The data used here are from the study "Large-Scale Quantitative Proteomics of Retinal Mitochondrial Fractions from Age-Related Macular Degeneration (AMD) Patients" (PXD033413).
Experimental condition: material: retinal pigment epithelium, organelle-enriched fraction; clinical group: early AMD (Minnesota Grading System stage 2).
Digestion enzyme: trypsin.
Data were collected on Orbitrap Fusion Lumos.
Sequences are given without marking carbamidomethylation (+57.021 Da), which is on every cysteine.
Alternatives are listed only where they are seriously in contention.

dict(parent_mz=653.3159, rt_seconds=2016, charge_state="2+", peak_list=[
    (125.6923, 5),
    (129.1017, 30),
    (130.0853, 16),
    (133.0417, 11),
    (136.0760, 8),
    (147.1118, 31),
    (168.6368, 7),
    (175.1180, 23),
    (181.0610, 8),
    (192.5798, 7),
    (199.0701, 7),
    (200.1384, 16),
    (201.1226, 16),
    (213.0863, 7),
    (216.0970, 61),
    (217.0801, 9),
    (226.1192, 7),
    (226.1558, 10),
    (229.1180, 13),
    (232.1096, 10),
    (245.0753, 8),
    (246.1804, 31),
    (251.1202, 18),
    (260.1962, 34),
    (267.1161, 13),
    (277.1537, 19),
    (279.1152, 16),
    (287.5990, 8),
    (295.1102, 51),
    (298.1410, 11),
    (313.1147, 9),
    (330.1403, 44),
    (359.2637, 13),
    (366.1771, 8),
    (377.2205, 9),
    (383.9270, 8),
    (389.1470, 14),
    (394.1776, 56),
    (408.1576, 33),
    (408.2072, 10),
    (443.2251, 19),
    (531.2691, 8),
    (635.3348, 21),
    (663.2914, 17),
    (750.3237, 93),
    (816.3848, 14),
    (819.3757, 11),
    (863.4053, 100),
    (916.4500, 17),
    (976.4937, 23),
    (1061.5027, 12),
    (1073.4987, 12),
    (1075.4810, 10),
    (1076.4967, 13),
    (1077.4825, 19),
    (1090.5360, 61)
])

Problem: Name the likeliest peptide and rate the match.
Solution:
1. SQNILSTEEER: 0.99

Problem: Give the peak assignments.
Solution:
863.4053	y7
750.3237	y6
1090.5360	y9
216.0970	b2
330.1403	b3
976.4937	y8
175.1180	y1
443.2251	b4
663.2914	y5
201.1226	int(LS)
1073.4987	y9-NH3
313.1147	b3-NH3
199.0701	b2-NH3

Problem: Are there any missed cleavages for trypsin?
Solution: No missed cleavages.

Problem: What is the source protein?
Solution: MFS-type transporter SLC18B1 (SLC18B1, Q6NT16), residues 438 to 448.

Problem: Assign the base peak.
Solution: At m/z 863.4053 the ion is y7, which denotes the last 7 residues (LSTEEER), charge 1+.

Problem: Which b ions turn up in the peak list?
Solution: b2, b3 and b4.